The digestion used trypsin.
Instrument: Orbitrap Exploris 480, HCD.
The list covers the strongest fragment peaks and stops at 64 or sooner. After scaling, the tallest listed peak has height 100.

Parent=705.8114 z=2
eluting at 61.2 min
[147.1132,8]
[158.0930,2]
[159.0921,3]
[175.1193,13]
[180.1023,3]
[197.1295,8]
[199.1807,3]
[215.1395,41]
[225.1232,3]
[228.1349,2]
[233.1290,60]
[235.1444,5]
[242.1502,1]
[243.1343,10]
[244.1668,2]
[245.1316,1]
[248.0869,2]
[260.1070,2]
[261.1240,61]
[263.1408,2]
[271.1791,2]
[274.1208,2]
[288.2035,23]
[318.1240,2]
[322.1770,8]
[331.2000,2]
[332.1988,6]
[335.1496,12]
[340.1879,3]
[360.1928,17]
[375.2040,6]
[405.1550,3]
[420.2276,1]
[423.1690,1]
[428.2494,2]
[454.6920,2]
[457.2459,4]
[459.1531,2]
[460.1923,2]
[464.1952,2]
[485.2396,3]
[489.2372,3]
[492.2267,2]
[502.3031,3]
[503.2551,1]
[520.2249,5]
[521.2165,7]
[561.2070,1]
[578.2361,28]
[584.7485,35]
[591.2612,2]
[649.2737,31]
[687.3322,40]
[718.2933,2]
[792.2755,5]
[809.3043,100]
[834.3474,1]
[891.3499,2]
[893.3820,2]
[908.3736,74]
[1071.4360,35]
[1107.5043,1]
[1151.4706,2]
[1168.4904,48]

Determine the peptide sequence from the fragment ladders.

A neutral mass of 1409.608 Da follows from the precursor at m/z 705.8114 with charge 2+.

y series, C-terminal residue first, counted from water plus a proton (19.018):
y1 175.1193: +156.1015 = R
y2 335.1496: +160.0303 = C(+57.02)
y3 464.1952: +129.0456 = E
y4 521.2165: +57.0213 = G
y5 578.2361: +57.0196 = G
y6 649.2737: +71.0376 = A
y7 809.3043: +160.0306 = C(+57.02)
y8 908.3736: +99.0693 = V
y9 1071.4360: +163.0624 = Y
y10 1168.4904: +97.0544 = P
Mass difference, last y ion to MH+: 242.13 = tentatively E + L/I, or K + N, order unknown

Here is the b series, read from the N-terminus and starting from a proton (1.007):
b2 243.1343: +242.1270 = tentatively E + L/I, or K + N, order unknown
b3 340.1879: +97.0536 = P
b4 503.2551: +163.0672 = Y

Sequence with mass gaps: <242.1270>PYVC[+57.0215]AGGEC[+57.0215]R.

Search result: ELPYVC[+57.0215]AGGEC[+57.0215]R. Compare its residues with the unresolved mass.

EL weighs 242.127, for the gap of 242.1270.
Calculated mass 1409.607 Da; observed 1409.608 Da.

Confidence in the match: 99%
Peak identities:
* 158.0930 = y1-NH3
* 175.1193 = y1
* 215.1395 = a2
* 225.1232 = b2-H2O
* 233.1290 = int(PY-CO)
* 235.1444 = int(YV-CO)
* 243.1343 = b2
* 260.1070 = int(VC[+57.0215])
* 261.1240 = int(PY)
* 263.1408 = int(YV)
* 318.1240 = y2-NH3
* 322.1770 = b3-H2O
* 335.1496 = y2
* 340.1879 = b3
* 360.1928 = int(PYV)
* 405.1550 = y7 2+
* 423.1690 = int(YVC[+57.0215])
* 454.6920 = y8 2+
* 464.1952 = y3
* 485.2396 = b4-H2O
* 503.2551 = b4
* 520.2249 = int(PYVC[+57.0215])
* 521.2165 = y4
* 561.2070 = y5-NH3
* 578.2361 = y5
* 584.7485 = y10 2+
* 591.2612 = int(PYVC[+57.0215]A)
* 649.2737 = y6
* 792.2755 = y7-NH3
* 809.3043 = y7
* 891.3499 = y8-NH3
* 908.3736 = y8
* 1071.4360 = y9
* 1151.4706 = y10-NH3
* 1168.4904 = y10